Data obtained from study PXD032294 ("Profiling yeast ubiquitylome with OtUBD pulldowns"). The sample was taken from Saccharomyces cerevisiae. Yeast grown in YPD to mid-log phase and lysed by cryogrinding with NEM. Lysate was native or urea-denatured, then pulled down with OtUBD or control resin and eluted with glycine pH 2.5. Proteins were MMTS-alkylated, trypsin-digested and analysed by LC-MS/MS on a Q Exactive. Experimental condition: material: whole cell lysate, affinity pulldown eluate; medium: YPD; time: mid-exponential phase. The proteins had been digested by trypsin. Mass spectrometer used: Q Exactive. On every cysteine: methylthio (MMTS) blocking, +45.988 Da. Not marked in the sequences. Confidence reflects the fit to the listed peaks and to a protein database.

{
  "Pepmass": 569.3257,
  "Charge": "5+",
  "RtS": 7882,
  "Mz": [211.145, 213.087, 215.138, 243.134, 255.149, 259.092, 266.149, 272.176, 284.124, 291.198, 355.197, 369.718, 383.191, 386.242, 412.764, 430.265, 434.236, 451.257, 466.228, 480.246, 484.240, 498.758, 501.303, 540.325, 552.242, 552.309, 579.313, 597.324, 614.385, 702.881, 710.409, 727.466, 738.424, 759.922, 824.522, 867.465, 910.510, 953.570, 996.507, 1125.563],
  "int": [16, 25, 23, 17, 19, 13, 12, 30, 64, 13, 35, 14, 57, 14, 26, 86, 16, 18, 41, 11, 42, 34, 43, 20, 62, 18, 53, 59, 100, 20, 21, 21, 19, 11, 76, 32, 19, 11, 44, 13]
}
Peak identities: 284.124 -> internal-PDA, 355.197 -> internal-EPK, 383.191 -> internal-PDAV, 412.764 -> y8^2+, 430.265 -> y4, 484.240 -> internal-EPKE, 501.303 -> y5, 597.324 -> y11-18^2+, 614.385 -> y6, 727.466 -> y7, 824.522 -> y8, 953.570 -> y9
Candidate: TGPKALPDAVTIIEPKEEEPILAPSVK
Estimated probability: 0.60
Alternative assignments: something else - 0.40